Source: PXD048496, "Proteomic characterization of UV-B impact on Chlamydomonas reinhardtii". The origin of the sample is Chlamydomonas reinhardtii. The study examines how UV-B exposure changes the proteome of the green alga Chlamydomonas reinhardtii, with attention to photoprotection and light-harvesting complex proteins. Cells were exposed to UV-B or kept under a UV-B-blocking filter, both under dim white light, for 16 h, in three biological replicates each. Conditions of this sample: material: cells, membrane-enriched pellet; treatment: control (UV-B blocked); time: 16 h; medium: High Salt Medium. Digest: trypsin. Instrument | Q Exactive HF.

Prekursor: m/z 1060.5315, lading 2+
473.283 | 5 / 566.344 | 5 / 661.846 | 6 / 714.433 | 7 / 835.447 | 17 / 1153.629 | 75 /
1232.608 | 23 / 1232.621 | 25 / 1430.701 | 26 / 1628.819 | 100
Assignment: AYVSAPTPTPPADC[Carbamidomethyl]QLYLR
Assignment confidence: possible
Observed mass: 2119.048 Da
Fragment annotation:
473.283 | 5 = n/a / 566.344 | 5 = n/a / 661.846 | 6 = n/a / 714.433 | 7 = n/a / 835.447 | 17 = n/a / 1153.629 | 75 = n/a /
1232.608 | 23 = y10 / 1232.621 | 25 = n/a / 1430.701 | 26 = y12 / 1628.819 | 100 = y14